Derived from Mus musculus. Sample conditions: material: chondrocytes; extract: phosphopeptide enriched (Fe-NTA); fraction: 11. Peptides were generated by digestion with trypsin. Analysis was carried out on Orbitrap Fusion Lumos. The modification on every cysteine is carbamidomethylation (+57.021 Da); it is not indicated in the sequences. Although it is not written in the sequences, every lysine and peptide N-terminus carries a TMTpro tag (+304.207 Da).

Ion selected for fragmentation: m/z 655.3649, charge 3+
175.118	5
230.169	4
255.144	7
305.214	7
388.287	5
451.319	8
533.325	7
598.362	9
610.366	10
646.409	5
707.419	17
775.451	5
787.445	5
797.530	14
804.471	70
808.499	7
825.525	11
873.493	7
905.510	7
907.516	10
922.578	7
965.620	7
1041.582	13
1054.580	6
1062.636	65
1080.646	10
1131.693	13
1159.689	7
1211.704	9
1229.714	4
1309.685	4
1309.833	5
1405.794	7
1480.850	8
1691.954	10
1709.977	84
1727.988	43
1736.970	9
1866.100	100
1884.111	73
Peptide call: RPGPLPAS[+79.9663]PPPQLPR
Probability: 99%
Next best: none in contention
Modifications: phosphorylation on S8
Chemical formula: C80[13C]7H144N23[15N]2O24P
Calculated mass: 1963.0729 Da
Source protein: Homeobox protein cut-like 1 (Cux1, P53564)
Species: Mus musculus
Measured neutral mass: 1963.073 Da
Order not shown by the fragments: R1-L5, A7-S8, P11-P14
Ions assigned:
175.118 y(1)
255.144 y(2)-NH3
305.214 tag ion
598.362 b(3)-NH3
610.366 y(5)
707.419 y(6)
787.445 y(7)-NH3
797.530 a(5)
804.471 y(7)
808.499 b(5)-NH3
825.525 b(5)
873.493 y(8)-H3PO4
922.578 b(6)
1041.582 y(10)-H3PO4
1062.636 b(8)-H3PO4
1159.689 b(9)-H3PO4
1405.794 y(14)-H3PO4